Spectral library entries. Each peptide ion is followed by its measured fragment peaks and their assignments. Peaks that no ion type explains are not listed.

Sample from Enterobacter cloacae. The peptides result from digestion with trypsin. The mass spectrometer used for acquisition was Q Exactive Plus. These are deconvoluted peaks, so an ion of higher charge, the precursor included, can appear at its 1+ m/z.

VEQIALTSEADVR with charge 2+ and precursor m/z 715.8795
101.072 25 immonium Q
175.119 19 y1
187.144 13 internal LT-CO
197.129 6 internal LT-H2O
201.124 15 a2
214.155 9 internal QI-CO
215.140 13 internal LT
229.119 21 b2
240.098 5 internal EQ-H2O
242.150 8 internal QI
258.109 10 internal EQ
274.188 49 y2
313.187 7 internal QIA
357.177 58 b3
460.256 6 y4
470.265 9 b4
541.299 7 b5
589.297 7 y5
676.327 28 y6
777.376 66 y7
890.460 65 y8
961.496 100 y9
1074.581 33 y10
1184.627 11 y11-H2O
1202.636 12 y11
Estimated confidence: almost certain, 99%

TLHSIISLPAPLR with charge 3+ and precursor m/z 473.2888
110.072 14 immonium H
141.103 13 internal PA-CO
169.098 9 internal PA
173.129 3 internal SI-CO
175.120 12 y1
201.124 2 internal SI
225.099 3 internal HS
271.177 3 y2-NH3
352.199 5 b3
368.229 5 y3-NH3
385.257 27 y3
421.218 2 b4-H2O
439.227 6 b4
456.297 12 y4
524.320 2 a5
534.306 9 b5-H2O
536.317 6 y5-NH3
552.312 6 b5
553.347 100 y5
649.390 2 y6-NH3
734.423 13 b7-H2O
752.423 4 b7
Estimated confidence: almost certain, 99%

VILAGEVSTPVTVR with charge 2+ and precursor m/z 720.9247
101.072 3 internal AG-CO
102.056 3 immonium E
129.067 3 internal AG
157.134 7 internal LA-CO
175.119 11 y1
183.113 2 internal VT-H2O
185.129 8 internal LA
185.165 48 a2
187.072 4 internal GE
197.130 2 internal PV
199.181 5 internal IL-CO
201.123 5 internal VT
213.160 67 b2
227.177 4 internal IL
229.118 2 internal EV
242.151 5 internal LAG
258.109 5 internal AGE
286.140 4 internal GEV
298.178 2 internal TPV
298.213 3 internal ILA
326.244 26 b3
357.177 5 internal AGEV
369.286 2 a4
371.193 8 internal LAGE
375.237 2 y3
397.282 3 b4
554.329 2 y5-NH3
571.358 25 y5
583.345 8 b6
672.405 19 y6
759.438 70 y7
858.505 52 y8
987.547 20 y9
1044.569 100 y10
1115.607 73 y11
1228.692 39 y12
Estimated confidence: almost certain, 99%

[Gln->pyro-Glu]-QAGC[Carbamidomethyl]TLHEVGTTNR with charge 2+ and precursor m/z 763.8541
110.072 11 immonium H
155.082 7 a2
158.092 2 y1-NH3
175.119 14 y1
372.197 4 y3-H2O
400.132 2 b4
483.171 8 b5-H2O
491.263 4 y4
501.180 8 b5
548.281 38 y5
564.296 3 y10++
596.252 5 b6-H2O
644.318 2 y11++
647.348 27 y6
723.326 11 a7
751.324 20 b7
758.373 2 y7-H2O
776.392 52 y7
880.366 29 b8
913.450 100 y8
979.436 14 b9
1026.539 14 y9
1127.583 7 y10
Estimated confidence: almost certain, 99%

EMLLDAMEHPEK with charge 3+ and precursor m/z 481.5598
102.056 8 a1
104.053 17 immonium M
110.072 18 immonium H
129.103 13 y1-H2O
130.087 9 y1-NH3
147.113 12 y1
159.077 19 internal DA-CO
187.072 11 internal DA
199.181 39 internal LL-CO
201.124 13 internal LD-CO
227.104 7 internal PE
227.176 10 internal LL
229.119 18 internal LD
233.096 30 a2
235.120 5 internal HP
243.080 7 b2-H2O
261.091 16 b2
300.155 9 internal LDA
342.203 6 internal LLD
355.198 6 y3-H2O
356.165 9 b3-H2O
373.208 57 y3
398.149 8 internal MEH
469.185 5 internal AMEH
492.259 11 y4-H2O
510.269 21 y4
621.298 5 y5-H2O
639.312 26 y5
770.351 56 y6
841.389 64 y7
956.415 100 y8
1069.501 30 y9
Estimated confidence: almost certain, 99%